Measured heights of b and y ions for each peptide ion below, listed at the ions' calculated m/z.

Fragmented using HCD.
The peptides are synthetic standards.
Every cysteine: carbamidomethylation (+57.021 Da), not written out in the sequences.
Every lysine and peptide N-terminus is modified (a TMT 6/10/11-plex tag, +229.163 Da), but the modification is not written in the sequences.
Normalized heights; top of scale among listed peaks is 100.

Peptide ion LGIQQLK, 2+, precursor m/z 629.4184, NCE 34
343.254: 97.0 <b1>
376.276: 82.0 <y1>
400.276: 51.0 <b2>
489.360: 45.0 <y2>
513.360: 61.0 <b3>
617.418: 43.0 <y3>
641.418: 46.0 <b4>
745.477: 74.0 <y4>
769.477: 46.0 <b5>
858.561: 24.0 <y5>
882.561: 34.0 <b6>
915.582: 100.0 <y6>

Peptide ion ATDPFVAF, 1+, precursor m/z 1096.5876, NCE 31
301.207: 8.0 <b1>
402.255: 6.0 <b2>
517.282: 100.0 <b3>
580.313: 2.0 <y5>
614.335: 5.0 <b4>
761.403: 27.0 <b5>
860.472: 26.0 <b6>
931.509: 14.0 <b7>

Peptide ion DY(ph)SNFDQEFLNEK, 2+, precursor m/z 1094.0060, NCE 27
345.197: 26.0 <b1>
376.276: 56.0 <y1>
505.318: 25.0 <y2>
588.227: 6.0 <b2>
619.361: 37.0 <y3>
732.445: 20.0 <y4>
789.302: 8.0 <b4>
879.514: 27.0 <y5>
936.370: 12.0 <b5>
1008.556: 9.0 <y6>
1051.397: 100.0 <b6>
1136.615: 71.0 <y7>
1179.456: 8.0 <b7>
1251.642: 11.0 <y8>
1308.498: 25.0 <b8>
1398.710: 10.0 <y9>
1455.567: 8.0 <b9>
1568.651: 16.0 <b10>
1811.736: 10.0 <b12>

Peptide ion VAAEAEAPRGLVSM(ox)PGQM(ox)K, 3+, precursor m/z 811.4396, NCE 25
329.239: 33.3 <b1>
781.423: 33.3 <y12 2+>
800.435: 66.7 <b6>
816.942: 100.0 <y13 2+>
916.982: 33.3 <y15 2+>
1052.540: 33.3 <y18 2+>
1138.580: 33.3 <y8>

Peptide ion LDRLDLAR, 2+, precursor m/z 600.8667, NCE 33
175.119: 54.0 <y1>
246.156: 3.0 <y2>
343.254: 6.0 <b1>
359.240: 100.0 <y3>
372.230: 22.0 <y6 2+>
421.750: 20.0 <b5 2+>
458.281: 34.0 <b2>
474.267: 6.0 <y4>
478.292: 2.0 <b6 2+>
513.811: 13.0 <b7 2+>
587.351: 11.0 <y5>
614.382: 6.0 <b3>
743.452: 16.0 <y6>
842.493: 86.0 <b5>
858.479: 2.0 <y7>
955.577: 8.0 <b6>
1026.615: 27.0 <b7>

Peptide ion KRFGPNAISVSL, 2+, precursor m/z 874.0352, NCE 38
132.102: 7.0 <y1>
219.134: 28.0 <y2>
318.202: 3.0 <y3>
579.861: 30.0 <b6 2+>
587.428: 8.0 <b1>
615.380: 61.0 <b7 2+>
671.922: 49.0 <b8 2+>
715.438: 100.0 <b9 2+>
743.529: 3.0 <b2>
764.972: 35.0 <b10 2+>
808.488: 19.0 <b11 2+>
1158.715: 3.0 <b6>
1160.642: 3.0 <y11>
1229.752: 5.0 <b7>
1342.836: 4.0 <b8>

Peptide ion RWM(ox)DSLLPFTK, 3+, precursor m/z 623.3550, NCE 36
361.226: 23.0 <y4 2+>
376.276: 18.0 <y1>
386.271: 2.0 <b1>
417.710: 17.0 <b4 2+>
417.768: 2.0 <y5 2+>
461.226: 18.0 <b5 2+>
477.323: 48.0 <y2>
517.768: 25.0 <b6 2+>
574.310: 16.0 <b7 2+>
622.837: 2.0 <b8 2+>
624.392: 38.0 <y3>
721.445: 100.0 <y4>
834.413: 1.0 <b4>
921.445: 4.0 <b5>
1034.529: 9.0 <b6>
1147.613: 8.0 <b7>

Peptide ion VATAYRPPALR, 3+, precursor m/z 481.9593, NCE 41
175.119: 75.0 <y1>
228.650: 6.0 <y4 2+>
277.176: 12.0 <y5 2+>
288.203: 4.0 <y2>
329.239: 25.0 <b1>
355.227: 2.0 <y6 2+>
400.276: 29.0 <b2>
436.759: 2.0 <y7 2+>
446.266: 30.0 <b6 2+>
456.293: 41.0 <y4>
472.277: 3.0 <y8 2+>
494.793: 6.0 <b7 2+>
501.323: 47.0 <b3>
522.801: 3.0 <y9 2+>
543.319: 4.0 <b8 2+>
553.346: 100.0 <y5>
558.320: 15.0 <y10 2+>
572.361: 50.0 <b4>
578.837: 19.0 <b9 2+>
635.379: 5.0 <b10 2+>
735.424: 14.0 <b5>
891.525: 2.0 <b6>
1044.595: 2.0 <y9>
1085.630: 5.0 <b8>
1115.632: 2.0 <y10>

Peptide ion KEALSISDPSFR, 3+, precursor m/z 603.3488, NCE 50
175.119: 52.0 <y1>
294.218: 8.0 <b1 2+>
322.187: 9.0 <y2>
358.739: 47.0 <b2 2+>
394.258: 31.0 <b3 2+>
409.219: 5.0 <y3>
450.800: 16.0 <b4 2+>
494.316: 18.0 <b5 2+>
506.272: 100.0 <y4>
550.858: 1.0 <b6 2+>
587.428: 5.0 <b1>
594.374: 1.0 <b7 2+>
651.887: 4.0 <b8 2+>
716.471: 10.0 <b2>
787.508: 7.0 <b3>
900.592: 3.0 <b4>
987.624: 2.0 <b5>

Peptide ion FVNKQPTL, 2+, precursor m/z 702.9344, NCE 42
132.102: 2.0 <y1>
233.150: 21.0 <y2>
330.202: 13.0 <y3>
377.239: 100.0 <b1>
458.261: 3.0 <y4>
474.308: 41.0 <b4 2+>
476.307: 45.0 <b2>
538.337: 50.0 <b5 2+>
586.863: 2.0 <b6 2+>
590.350: 39.0 <b3>
637.387: 5.0 <b7 2+>
815.519: 7.0 <y5>
929.562: 11.0 <y6>
947.608: 5.0 <b4>
1028.630: 6.0 <y7>
1075.666: 4.0 <b5>